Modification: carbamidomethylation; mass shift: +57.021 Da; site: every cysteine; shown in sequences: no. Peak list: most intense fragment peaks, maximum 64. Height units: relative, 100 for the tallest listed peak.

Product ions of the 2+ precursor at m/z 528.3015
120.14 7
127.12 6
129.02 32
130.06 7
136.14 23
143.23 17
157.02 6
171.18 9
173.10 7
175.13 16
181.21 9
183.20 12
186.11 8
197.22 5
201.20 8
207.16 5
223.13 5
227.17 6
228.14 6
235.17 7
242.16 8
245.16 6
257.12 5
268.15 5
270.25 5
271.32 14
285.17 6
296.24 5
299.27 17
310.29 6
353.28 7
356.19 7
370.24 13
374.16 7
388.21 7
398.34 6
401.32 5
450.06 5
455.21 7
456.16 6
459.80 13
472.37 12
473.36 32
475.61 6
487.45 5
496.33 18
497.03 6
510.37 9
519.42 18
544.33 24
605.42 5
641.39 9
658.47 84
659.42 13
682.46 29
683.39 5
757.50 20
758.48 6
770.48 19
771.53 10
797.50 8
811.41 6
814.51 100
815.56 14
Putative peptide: AGIGVNAGQIR 0.99
Modified residues: none
Theoretical neutral mass: 1054.5883 Da
Mass error: +0.1 ppm
Matched intensity: 51%
Bond coverage: 7 of 10
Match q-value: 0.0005
From protein: Ribonucleoside-diphosphate reductase subunit alpha (nrdA, P57276)
Order taken from the database: A1-G2, G8-I10
Peak assignments:
120.14 7 unknown
127.12 6 unknown
129.02 32 b2+
130.06 7 unknown
136.14 23 unknown
143.23 17 unknown
157.02 6 unknown
171.18 9 unknown
173.10 7 unknown
175.13 16 y1+
181.21 9 unknown
183.20 12 unknown
186.11 8 unknown
197.22 5 unknown
201.20 8 unknown
207.16 5 unknown
223.13 5 unknown
227.17 6 unknown
228.14 6 unknown
235.17 7 unknown
242.16 8 b3+
245.16 6 unknown
257.12 5 unknown
268.15 5 unknown
270.25 5 y2-H2O+
271.32 14 a4+ or y2-NH3+
285.17 6 unknown
296.24 5 unknown
299.27 17 b4+
310.29 6 unknown
353.28 7 unknown
356.19 7 unknown
370.24 13 unknown
374.16 7 unknown
388.21 7 unknown
398.34 6 unknown
401.32 5 unknown
450.06 5 unknown
455.21 7 unknown
456.16 6 unknown
459.80 13 unknown
472.37 12 unknown
473.36 32 y4+
475.61 6 unknown
487.45 5 unknown
496.33 18 unknown
497.03 6 unknown
510.37 9 unknown
519.42 18 parent-H2O++
544.33 24 y5+
605.42 5 unknown
641.39 9 y6-NH3+
658.47 84 y6+
659.42 13 y6+ M+1
682.46 29 unknown
683.39 5 unknown
757.50 20 y7+
758.48 6 y7+ M+1
770.48 19 unknown
771.53 10 unknown
797.50 8 y8-NH3+
811.41 6 unknown
814.51 100 y8+
815.56 14 y8+ M+1

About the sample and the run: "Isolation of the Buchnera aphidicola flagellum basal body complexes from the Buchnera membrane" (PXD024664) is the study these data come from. The sample under study is from Buchnera aphidicola str. APS (Acyrthosiphon pisum). Sample conditions: strain: APS (symbiont of Acyrthosiphon pisum); material: Buchnera cells isolated from pea aphids; host: Acyrthosiphon pisum line LSR1, 4th instar. Digestion: trypsin. Note that the instrument was Orbitrap Fusion. MS2 resolution: low (0.5 m/z tolerance).